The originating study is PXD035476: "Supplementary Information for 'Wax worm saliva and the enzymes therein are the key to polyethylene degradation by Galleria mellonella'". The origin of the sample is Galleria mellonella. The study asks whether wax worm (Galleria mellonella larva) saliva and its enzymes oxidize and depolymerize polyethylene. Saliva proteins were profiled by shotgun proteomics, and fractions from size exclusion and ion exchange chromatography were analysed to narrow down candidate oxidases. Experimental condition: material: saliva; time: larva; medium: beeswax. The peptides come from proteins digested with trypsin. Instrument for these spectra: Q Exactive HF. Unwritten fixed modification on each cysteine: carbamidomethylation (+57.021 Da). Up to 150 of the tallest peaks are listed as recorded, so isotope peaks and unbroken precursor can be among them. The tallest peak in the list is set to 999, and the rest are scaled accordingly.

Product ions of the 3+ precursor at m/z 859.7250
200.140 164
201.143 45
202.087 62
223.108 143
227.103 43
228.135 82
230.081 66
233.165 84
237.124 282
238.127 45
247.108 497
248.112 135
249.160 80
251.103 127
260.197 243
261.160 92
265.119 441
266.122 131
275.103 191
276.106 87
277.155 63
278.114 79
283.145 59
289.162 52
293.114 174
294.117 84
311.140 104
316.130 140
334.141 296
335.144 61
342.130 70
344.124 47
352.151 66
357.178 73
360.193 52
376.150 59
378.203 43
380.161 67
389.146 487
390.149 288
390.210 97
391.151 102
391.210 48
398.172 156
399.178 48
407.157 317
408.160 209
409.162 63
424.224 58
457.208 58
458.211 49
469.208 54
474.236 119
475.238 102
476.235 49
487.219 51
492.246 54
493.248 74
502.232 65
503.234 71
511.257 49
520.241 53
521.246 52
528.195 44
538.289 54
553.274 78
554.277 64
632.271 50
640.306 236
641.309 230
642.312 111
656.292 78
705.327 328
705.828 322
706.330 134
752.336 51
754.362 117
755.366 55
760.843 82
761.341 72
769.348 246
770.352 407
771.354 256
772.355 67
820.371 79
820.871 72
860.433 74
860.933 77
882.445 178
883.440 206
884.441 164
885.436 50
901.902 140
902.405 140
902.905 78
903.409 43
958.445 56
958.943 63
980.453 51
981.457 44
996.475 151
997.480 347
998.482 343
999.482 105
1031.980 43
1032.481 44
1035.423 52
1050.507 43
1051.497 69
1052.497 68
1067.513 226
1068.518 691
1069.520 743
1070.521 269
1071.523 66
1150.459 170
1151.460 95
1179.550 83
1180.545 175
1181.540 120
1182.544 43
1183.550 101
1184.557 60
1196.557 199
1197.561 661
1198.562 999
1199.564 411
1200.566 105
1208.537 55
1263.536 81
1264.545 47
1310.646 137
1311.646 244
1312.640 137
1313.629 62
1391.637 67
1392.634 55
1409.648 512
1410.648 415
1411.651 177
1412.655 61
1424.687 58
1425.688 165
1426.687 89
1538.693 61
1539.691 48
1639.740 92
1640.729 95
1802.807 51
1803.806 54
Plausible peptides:
  YTSYFLYTEPEN[Deamidated]GEKSEYDLK	99%
Bonds covered: 13 of 20; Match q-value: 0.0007; Source protein: Apolipophorin isoform X1 (LOC113521068, A0A6J1X726); Species: Galleria mellonella; Residues whose order the peaks leave open: Y1-T2, P10-E11, G13-K15, S16-E17, Y18-D19, L20-K21
Interpreted peaks:
* 237.124 = a2
* 238.127 = a2 iso1
* 247.108 = b2-H2O
* 248.112 = b2-H2O iso1
* 260.197 = y2
* 265.119 = b2
* 266.122 = b2 iso1
* 334.141 = b3-H2O
* 335.144 = b3-H2O iso1
* 342.130 = int PEN[Deamidated]
* 352.151 = b3
* 360.193 = int LYT-H2O
* 378.203 = int LYT
* 380.161 = int SYF-H2O
* 398.172 = int SYF
* 399.178 = int SYF iso1
* 424.224 = int YFL
* 511.257 = int SYFL
* 528.195 = int PEN[Deamidated]GE
* 538.289 = y4
* 656.292 = int PEN[Deamidated]GEK
* 705.327 = y12 2+
* 705.828 = y12 2+ iso1
* 706.330 = y12 2+ iso2
* 754.362 = y6
* 755.366 = y6 iso1
* 760.843 = y13-H2O 2+
* 761.341 = y13-H2O 2+ iso1
* 820.371 = y14 2+
* 820.871 = y14 2+ iso1
* 901.902 = y15 2+
* 902.405 = y15 2+ iso1
* 902.905 = y15 2+ iso2
* 903.409 = y15 2+ iso3
* 958.445 = y16 2+
* 958.943 = y16 2+ iso1
* 1031.980 = y17 2+
* 1032.481 = y17 2+ iso1
* 1050.507 = y9-H2O
* 1051.497 = y9-NH3
* 1052.497 = y9-NH3 iso1
* 1068.518 = y9
* 1069.520 = y9 iso1
* 1070.521 = y9 iso2
* 1071.523 = y9 iso3
* 1183.550 = y10
* 1184.557 = y10 iso1
* 1391.637 = y12-H2O
* 1392.634 = y12-H2O iso1
* 1409.648 = y12
* 1410.648 = y12 iso1
* 1411.651 = y12 iso2
* 1412.655 = y12 iso3
* 1538.693 = y13
* 1539.691 = y13 iso1
* 1639.740 = y14
* 1640.729 = y14 iso1
* 1802.807 = y15
* 1803.806 = y15 iso1